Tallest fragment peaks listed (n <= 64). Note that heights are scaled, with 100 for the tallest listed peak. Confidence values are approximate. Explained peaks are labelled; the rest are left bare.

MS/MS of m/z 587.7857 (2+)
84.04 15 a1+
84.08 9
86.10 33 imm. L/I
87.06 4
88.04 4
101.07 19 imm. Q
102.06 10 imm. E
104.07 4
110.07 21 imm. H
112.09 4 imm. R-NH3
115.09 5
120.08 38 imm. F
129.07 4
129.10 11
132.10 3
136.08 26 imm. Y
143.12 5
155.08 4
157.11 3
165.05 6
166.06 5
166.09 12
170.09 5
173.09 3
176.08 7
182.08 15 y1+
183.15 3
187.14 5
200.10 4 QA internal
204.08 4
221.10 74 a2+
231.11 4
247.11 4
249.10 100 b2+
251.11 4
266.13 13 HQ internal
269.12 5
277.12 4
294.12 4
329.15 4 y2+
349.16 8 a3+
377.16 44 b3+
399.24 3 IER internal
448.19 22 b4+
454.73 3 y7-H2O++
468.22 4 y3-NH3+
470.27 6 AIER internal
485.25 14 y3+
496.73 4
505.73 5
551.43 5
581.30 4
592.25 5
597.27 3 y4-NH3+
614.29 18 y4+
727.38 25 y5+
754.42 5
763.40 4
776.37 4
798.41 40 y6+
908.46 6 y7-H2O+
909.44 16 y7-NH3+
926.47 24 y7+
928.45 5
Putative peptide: (-17.03)-QHQAIERFY (confident, 99%)
Intensity explained: 78%; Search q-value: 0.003; Species: Homo sapiens; Observed mass: 1173.557 Da

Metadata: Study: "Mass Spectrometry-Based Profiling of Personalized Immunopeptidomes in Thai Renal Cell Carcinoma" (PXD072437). Organism of origin: Homo sapiens. The sample: material: kidney tumour tissue; clinical group: renal cell carcinoma; extract: HLA class I immunopeptides (W6/32 immunoprecipitation); fraction: 2. Digestion: none; peptides measured without protease treatment. Data acquired on Q Exactive HF.